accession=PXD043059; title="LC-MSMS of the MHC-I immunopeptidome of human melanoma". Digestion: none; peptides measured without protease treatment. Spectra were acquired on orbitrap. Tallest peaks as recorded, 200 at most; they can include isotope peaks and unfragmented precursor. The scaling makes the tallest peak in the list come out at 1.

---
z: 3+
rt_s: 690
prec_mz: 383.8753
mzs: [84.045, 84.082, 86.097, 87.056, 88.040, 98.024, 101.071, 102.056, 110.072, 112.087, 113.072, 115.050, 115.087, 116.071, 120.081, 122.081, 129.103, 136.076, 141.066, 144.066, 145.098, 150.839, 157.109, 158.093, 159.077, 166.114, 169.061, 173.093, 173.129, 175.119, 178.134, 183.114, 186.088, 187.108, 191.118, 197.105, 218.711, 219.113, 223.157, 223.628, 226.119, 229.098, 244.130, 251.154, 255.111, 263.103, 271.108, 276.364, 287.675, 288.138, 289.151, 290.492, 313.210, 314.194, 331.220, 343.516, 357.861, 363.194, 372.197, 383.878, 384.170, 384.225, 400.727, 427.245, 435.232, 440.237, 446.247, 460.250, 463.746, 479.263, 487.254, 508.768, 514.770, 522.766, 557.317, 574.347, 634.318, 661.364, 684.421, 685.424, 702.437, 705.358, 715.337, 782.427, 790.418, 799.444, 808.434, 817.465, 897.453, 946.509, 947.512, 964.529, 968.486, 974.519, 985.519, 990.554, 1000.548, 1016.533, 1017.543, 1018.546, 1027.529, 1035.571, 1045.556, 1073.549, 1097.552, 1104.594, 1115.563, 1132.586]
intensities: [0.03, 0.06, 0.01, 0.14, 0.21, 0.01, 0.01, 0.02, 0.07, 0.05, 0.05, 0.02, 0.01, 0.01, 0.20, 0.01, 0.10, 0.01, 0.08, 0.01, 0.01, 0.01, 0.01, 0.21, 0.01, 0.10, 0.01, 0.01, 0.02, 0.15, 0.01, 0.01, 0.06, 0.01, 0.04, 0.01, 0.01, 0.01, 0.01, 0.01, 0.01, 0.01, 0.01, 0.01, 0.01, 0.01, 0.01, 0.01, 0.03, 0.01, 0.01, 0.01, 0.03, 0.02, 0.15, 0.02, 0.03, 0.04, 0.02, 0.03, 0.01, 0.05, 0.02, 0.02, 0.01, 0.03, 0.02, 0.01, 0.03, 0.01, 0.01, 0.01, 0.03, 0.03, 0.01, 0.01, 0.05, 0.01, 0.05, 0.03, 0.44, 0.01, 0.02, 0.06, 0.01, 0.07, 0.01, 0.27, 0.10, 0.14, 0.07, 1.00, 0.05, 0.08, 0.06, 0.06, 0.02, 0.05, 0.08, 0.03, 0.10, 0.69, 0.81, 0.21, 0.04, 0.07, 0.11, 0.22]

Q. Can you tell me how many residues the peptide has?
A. A total of 9 residues.

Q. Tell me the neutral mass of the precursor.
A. Result 1148.604 Da; calc: (m/z − 1.00728) × 3.

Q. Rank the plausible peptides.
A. NAFDKKDRR
Estimated confidence: very strong, 99%

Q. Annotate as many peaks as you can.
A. 964.53 y7 | 1035.57 y8 | 702.44 y5 | 817.47 y6 | 88.04 immonium D | 158.09 a2 | 120.08 immonium F | 175.12 y1 | 331.22 y2 | 87.06 a1 | 166.11 y2(2+) | 186.09 b2 | 84.08 immonium K-NH3 | 684.42 y5-H2O | 112.09 immonium R-NH3 | 191.12 internal AF-CO | 383.88 precursor(3+) | 287.68 y4(2+) | 685.42 y5-H2O iso1 | 313.21 y2-H2O | 314.19 y2-NH3 | 400.73 y6-NH3(2+) | 446.25 y3 | 244.13 internal DK | 169.06 b2-NH3 | 487.25 internal DKKD | 557.32 y4-NH3 | 219.11 internal AF | 157.11 y1-H2O | 263.10 internal FD | 223.63 y3(2+) | 574.35 y4

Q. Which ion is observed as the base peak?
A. What appears at m/z 964.529 is y7, namely the last 7 residues (FDKKDRR), charge 1+.

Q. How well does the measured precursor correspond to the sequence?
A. Error -0.9 ppm vs. calculated m/z 383.8756.

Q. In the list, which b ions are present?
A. b2.

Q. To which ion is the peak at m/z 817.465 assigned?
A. m/z: 817.465 | Ion: y6 | Description: the last 6 residues (DKKDRR), charge 1+